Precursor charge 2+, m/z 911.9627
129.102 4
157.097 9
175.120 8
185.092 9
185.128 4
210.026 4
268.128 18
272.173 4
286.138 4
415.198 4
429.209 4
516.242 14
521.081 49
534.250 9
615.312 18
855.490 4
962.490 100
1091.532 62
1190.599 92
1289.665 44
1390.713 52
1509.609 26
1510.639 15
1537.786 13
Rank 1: SPTFTVVEPYEIGEVR
Match confidence: leaning, 75%
Close rivals: SPTFTVVEPYEIGDIR, doubtful, 25%
Another sequence also explains some of the peaks.
Fragment matches, assuming the first: 157.097 (a2), 175.120 (y1), 185.092 (b2), 268.128 (b3-H2O), 286.138 (b3), 415.198 (b4-H2O), 516.242 (b5-H2O), 534.250 (b5), 615.312 (b6-H2O), 962.490 (y8), 1091.532 (y9), 1190.599 (y10), 1289.665 (y11), 1390.713 (y12), 1537.786 (y13)

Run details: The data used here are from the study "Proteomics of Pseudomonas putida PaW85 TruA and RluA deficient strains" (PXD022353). Sample origin: Pseudomonas putida KT2440. Sample details: strain: PaW85 (KT2440 isogenic); material: whole cells; genotype: wild type; medium: M9 glucose + casamino acids; time: mid-log phase. Proteins were cut into peptides with trypsin. Analysis was carried out on LTQ Orbitrap XL.